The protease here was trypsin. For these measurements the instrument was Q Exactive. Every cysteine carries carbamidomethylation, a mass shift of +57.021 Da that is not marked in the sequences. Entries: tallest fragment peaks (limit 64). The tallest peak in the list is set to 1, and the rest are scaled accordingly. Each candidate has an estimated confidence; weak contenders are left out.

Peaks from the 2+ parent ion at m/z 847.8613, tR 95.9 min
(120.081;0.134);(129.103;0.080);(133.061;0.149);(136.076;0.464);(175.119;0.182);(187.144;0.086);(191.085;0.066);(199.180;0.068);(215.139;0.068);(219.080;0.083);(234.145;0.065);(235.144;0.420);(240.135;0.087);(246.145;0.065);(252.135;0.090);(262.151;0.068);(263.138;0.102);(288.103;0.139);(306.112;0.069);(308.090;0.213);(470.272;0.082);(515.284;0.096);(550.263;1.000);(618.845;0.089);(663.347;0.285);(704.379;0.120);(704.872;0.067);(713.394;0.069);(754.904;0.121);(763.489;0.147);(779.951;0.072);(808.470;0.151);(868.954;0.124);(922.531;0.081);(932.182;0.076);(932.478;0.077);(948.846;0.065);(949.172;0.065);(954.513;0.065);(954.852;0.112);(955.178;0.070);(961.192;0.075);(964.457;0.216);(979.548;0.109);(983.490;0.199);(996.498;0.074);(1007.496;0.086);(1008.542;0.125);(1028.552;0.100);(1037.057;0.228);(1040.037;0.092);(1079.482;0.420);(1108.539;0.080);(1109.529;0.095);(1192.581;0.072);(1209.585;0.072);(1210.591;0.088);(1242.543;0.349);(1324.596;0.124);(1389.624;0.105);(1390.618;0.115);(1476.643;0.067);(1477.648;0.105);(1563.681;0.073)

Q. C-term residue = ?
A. That is arginine (R).

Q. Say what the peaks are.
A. 175.119: y_1+ +R | 550.263: y_4+ +PYD | 663.347: y_5+ +L | 964.457: y_7+ +DW | 1079.482: y_8+ +D | 1242.543: y_9+ +Y | 1389.624: y_10+ +F | 1476.643: y_11+ +S | 1563.681: y_12+ +S | 219.080: b_2+ +MS | 306.112: b_3+ +S | 288.103: b_3-H2O+ | 191.085: a_2+ | 120.081: immonium F | 136.076: immonium Y | 1390.618: y_10+ 13C | 1477.648: y_11+ 13C

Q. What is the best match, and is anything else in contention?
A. MSSFYDDWLPYDR
Match probability: 99%

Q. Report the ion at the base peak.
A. The ion y_4+ accounts for m/z 550.263: the last 4 residues (PYDR), charge 1+.

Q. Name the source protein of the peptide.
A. Fibronectin type-III domain-containing protein (A0A4D5S4Z8, Ixodes scapularis), residues 205 to 217; the same sequence is also encoded elsewhere (other genes: 4).

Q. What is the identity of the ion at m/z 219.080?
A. Ion: b_2+. m/z: 219.080. Corresponds to the first 2 residues (MS), charge 1+.